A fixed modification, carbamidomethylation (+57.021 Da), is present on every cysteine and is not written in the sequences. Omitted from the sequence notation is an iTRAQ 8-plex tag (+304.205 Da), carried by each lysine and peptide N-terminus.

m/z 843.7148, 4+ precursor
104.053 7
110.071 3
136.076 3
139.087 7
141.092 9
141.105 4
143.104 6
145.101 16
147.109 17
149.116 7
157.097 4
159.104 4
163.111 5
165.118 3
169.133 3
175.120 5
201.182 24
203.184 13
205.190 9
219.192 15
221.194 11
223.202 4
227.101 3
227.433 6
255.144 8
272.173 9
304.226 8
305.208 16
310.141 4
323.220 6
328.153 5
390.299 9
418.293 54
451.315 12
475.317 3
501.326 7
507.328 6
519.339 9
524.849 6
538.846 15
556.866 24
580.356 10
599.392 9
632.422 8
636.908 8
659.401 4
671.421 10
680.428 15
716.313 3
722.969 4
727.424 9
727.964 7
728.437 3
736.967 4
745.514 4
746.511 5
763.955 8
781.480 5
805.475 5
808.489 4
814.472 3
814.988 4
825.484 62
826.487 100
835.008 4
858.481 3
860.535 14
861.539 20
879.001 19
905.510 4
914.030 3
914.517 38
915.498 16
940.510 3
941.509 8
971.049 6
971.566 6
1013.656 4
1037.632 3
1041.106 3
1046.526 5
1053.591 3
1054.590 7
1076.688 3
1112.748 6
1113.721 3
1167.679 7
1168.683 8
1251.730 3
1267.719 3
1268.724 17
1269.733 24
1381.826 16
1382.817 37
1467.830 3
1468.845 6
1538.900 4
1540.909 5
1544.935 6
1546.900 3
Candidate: IYKVPSTETEALASNLMGMFEK
Estimated probability: 0.99
Mods: only the fixed ones
Error: +0.5 ppm
Matched intensity: 25%
Cleavages seen: 14 of 21
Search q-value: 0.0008
From protein: Rab GDP dissociation inhibitor (GDI1, A0A452E7R8)
Location: 108-129
Taxon: Capra hircus
Order not fixed by the main ion series: Y2-K3, P5-E8, A13-L16
Fragment annotation: 104.053 imm. M, 136.076 imm. Y, 390.299 a1+, 418.293 b1+, 451.315 y1+, 507.328 b3++, 556.866 b4++, 580.356 y2+, 727.424 y3+, 763.955 b8++, 805.475 b9-H2O++, 814.472 b9++, 858.481 y4+, 879.001 b10++, 905.510 b11-H2O++, 914.517 b11++, 915.498 y5+, 971.049 b12++, 1013.656 b3+, 1041.106 b14-H2O++, 1046.526 y6+, 1112.748 b4+

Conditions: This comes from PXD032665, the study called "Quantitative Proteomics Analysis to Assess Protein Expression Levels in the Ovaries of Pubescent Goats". Biological source: Capra hircus. Recorded for this sample: strain: Anhui white goat; material: ovary; itraq mix: prepubertal and pubertal ovaries. Proteins were subjected to digestion with trypsin. Acquisition was done on Q Exactive HF.